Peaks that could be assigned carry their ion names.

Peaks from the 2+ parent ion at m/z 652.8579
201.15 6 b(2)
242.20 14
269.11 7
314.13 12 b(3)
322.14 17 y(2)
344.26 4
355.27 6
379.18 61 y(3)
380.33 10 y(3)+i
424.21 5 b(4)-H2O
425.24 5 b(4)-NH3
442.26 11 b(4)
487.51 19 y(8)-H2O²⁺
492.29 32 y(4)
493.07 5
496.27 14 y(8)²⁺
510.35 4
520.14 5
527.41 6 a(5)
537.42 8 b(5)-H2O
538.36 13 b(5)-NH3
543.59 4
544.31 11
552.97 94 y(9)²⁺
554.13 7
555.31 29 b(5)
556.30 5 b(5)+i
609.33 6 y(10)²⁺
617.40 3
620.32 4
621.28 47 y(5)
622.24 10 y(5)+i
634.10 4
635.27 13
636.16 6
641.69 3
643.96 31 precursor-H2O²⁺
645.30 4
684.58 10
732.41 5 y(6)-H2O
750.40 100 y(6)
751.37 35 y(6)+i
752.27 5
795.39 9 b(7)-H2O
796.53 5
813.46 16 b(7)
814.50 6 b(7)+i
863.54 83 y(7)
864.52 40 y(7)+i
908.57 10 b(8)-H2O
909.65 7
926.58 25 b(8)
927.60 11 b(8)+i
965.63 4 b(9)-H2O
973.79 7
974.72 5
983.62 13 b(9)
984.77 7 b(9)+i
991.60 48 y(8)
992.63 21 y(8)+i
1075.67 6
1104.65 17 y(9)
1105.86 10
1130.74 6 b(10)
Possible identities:
  SLLQLEELGFR (99%)
Modified residues: none; Elemental formula: C59H97N15O18; Monoisotopic mass: 1303.7136 Da; Mass error: -9.5 ppm; Protein: Telomere-associated protein RIF1 (RIF1, Q5UIP0); Position in protein: 273-283; Precursor neutral mass: 1303.701 Da

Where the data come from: The sample was obtained from Homo sapiens. The proteins were cleaved with trypsin. The instrument was LTQ Orbitrap Velos, and the fragmentation method was CID. Fragments were measured at unit resolution, so match them within 0.5 m/z.